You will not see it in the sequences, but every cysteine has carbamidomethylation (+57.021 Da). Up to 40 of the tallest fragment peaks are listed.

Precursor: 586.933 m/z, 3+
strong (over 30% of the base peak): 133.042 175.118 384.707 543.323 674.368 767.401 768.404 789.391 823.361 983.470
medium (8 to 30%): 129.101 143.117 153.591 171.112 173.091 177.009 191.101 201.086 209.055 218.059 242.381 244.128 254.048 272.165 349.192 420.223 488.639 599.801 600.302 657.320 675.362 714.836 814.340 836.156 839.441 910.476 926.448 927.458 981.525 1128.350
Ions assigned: imm C(cam) 133.04; a2 143.12; b2 171.11; y1 175.12; internal GC 218.06; y5²⁺ 272.17; y5 543.32; y11²⁺ 599.80; y11²⁺ 13C 600.30; y12²⁺ 657.32; y6 674.37; y13²⁺ 714.84; y7 789.39; y15-H2O²⁺ 814.34; y15²⁺ 823.36; y8 926.45; y9 983.47
Proposed sequence: IGCDDSKGHDMPASLR
Match probability: 0.99
Monoisotopic mass: 1757.7825 Da; Bond coverage: 11 of 15; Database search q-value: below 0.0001; From protein: Uncharacterized protein (NITMOv2_4046, A0A0K2GHK7); Residues: 36-51; Measured neutral mass: 1757.777 Da

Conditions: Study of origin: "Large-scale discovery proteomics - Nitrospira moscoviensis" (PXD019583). Sampled organism(s): Nitrospira moscoviensis. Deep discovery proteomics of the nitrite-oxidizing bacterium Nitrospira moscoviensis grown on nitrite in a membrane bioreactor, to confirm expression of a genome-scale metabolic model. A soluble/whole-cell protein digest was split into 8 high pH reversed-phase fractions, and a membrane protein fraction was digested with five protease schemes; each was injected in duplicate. The protease used was trypsin. Acquisition was done on Q Exactive.